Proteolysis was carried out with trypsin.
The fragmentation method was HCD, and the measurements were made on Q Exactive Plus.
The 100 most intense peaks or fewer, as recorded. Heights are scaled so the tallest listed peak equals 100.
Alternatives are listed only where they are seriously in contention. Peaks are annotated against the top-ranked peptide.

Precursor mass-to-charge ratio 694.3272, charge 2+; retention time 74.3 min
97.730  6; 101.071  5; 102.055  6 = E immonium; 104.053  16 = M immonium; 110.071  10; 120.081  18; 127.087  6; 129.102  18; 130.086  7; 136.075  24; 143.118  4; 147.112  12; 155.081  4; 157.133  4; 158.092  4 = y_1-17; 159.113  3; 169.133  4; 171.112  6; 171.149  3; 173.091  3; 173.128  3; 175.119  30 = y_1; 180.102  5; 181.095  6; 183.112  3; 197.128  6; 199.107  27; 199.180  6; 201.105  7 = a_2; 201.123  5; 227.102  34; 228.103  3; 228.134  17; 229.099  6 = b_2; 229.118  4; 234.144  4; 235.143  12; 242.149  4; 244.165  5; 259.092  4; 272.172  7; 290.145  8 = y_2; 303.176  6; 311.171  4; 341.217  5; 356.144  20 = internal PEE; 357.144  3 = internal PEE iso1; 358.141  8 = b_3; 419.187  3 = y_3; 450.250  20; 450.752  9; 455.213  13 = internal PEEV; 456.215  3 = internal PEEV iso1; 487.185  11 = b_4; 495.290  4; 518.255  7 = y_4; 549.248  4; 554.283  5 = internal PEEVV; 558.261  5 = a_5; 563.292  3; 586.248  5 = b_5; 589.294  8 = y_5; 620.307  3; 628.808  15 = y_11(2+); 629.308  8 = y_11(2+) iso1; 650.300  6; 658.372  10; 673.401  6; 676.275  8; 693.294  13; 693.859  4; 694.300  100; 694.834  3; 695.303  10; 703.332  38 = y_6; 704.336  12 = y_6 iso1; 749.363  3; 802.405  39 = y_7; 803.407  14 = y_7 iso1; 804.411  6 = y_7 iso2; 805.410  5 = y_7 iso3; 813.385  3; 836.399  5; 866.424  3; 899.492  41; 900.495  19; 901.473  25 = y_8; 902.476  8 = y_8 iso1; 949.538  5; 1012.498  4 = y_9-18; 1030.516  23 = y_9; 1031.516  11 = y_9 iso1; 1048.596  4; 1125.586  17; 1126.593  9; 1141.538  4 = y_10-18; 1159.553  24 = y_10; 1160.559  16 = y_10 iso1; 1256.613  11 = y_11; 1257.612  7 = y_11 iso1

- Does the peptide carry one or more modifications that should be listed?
  No, none.

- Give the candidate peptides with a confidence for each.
  MPEEVVNAVEDR 99%

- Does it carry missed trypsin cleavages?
  Zero.

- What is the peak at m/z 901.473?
  The ion at m/z 901.473 is y_8, corresponding to the last 8 residues (VVNAVEDR), charge 1+.

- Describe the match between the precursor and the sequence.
  From the calculated m/z, 694.3297, an error of -3.7 ppm follows.